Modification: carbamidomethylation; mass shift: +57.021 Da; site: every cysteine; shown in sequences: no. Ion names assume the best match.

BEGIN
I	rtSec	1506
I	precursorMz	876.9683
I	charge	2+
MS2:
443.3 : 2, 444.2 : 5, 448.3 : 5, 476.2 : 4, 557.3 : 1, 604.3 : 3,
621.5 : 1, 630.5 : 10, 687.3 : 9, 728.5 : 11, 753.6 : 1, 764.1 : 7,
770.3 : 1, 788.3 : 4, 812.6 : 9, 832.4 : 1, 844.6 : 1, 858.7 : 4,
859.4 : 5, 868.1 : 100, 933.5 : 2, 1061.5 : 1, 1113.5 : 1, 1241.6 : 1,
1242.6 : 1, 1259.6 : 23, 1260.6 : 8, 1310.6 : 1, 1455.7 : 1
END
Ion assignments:
y4: 443.3
y5 +N: 557.3
y7 +FQ: 832.4
y11: 1259.6
y11++: 630.5
y13++ +PV: 728.5
y14++ +A: 764.1
y15++ +P: 812.6
b12: 1310.6
y11-H2O: 1241.6
b5-H2O: 476.2
precursor-H2O++: 868.1
y11 M+1: 1260.6
Rank 1: EPAPVPTQTFQNPAKK
Estimated probability: 99%
Modified residues: none
Elemental formula: C79H125N21O24
Calculated monoisotopic mass: 1751.9206 Da
Share of listed intensity explained: 80%
Bond coverage: 7 of 15
Precursor neutral mass: 1751.922 Da

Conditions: Experimental condition: run type: standard; material: synthetic tryptic peptide pool. MS/MS on Orbitrap Fusion ETD, fragmentation by CID. Expect fragment mass errors of up to 0.5 m/z. No biological sample was used; the peptides were synthesised.